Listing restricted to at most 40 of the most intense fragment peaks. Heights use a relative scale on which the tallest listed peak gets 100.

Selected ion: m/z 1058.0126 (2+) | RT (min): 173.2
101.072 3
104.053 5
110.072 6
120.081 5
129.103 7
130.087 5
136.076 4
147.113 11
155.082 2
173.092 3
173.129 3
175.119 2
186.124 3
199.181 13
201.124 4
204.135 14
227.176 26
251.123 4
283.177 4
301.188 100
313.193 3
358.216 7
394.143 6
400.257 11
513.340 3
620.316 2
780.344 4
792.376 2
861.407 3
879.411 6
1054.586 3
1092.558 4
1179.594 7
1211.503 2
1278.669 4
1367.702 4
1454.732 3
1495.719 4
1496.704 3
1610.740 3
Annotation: imm(M) = 104.053, imm(F) = 120.081, y1-H2O = 129.103, y1-NH3 = 130.087, imm(Y) = 136.076, y1 = 147.113, int PG = 155.082, y2-H2O = 186.124, a2 = 199.181, y2 = 204.135, b2 = 227.176, y3-H2O = 283.177, y3 = 301.188, b3 = 358.216, int MFD = 394.143, y4 = 400.257, y5 = 513.340, b5 = 620.316, y16++ = 879.411, y10 = 1092.558, y11 = 1179.594, y12 = 1278.669, y14 = 1495.719, y15 = 1610.740
First choice: LLMFDGC[Carbamidomethyl]VSGEYTELVPGK (0.99)
PTMs: carbamidomethylation on C7 | Elemental formula: C94H147N21O30S2 | Monoisotopic mass: 2114.0064 Da | Explained intensity: 83% | Backbone bonds with an ion: 12 of 18 | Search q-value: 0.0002 | From protein: AHA1, activator of heat shock 90kDa 2 (AHSA2, E1BSW0) | Location: 247-265 | Organism: Gallus gallus | Precursor neutral mass: 2114.011 Da | Residues the ladder does not order: G6-C7, G10-E14

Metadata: Recorded for this sample: organism: Gallus gallus; fraction: high-pH fraction 7. Digestion protease: trypsin. Fragmentation was carried out by HCD, with Q Exactive as the instrument.